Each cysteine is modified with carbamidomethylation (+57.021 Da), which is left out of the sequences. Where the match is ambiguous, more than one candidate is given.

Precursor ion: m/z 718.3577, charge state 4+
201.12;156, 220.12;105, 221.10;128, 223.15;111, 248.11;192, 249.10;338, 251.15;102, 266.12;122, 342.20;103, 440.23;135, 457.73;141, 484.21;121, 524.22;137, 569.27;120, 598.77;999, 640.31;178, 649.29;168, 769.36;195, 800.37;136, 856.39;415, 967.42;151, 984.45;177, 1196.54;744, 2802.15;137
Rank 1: QHQFYKVELVSITTPDQSEAEHQR
Assignment confidence: 0.90
Modified residues: none; Precursor mass error: +0.8 ppm; Bonds covered: 9 of 23; Observed mass: 2869.402 Da; Residues the ladder does not order: Q1-H2, Q3-T13, P15-D16, H22-R24
Peak identities:
ion	m/z
internal-SI	201.12
b2-H2O	248.11
b2-NH3	249.10
b2	266.12
internal-VEL	342.20
y3	440.23
b7-NH3++	457.73
y8-NH3++	484.21
b4-NH3	524.22
y4	569.27
y10++	598.77
y5	640.31
y11++	649.29
y6	769.36
y7	856.39
y8-NH3	967.42
y8	984.45
y10	1196.54

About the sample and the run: Sample from Caulobacter vibrioides. The sample: strain: NA1000 derivative; material: cells; extract: anti-FLAG co-immunoprecipitation after formaldehyde crosslinking. Digest: trypsin. The instrument in this experiment was Q Exactive Plus; ions were fragmented by HCD.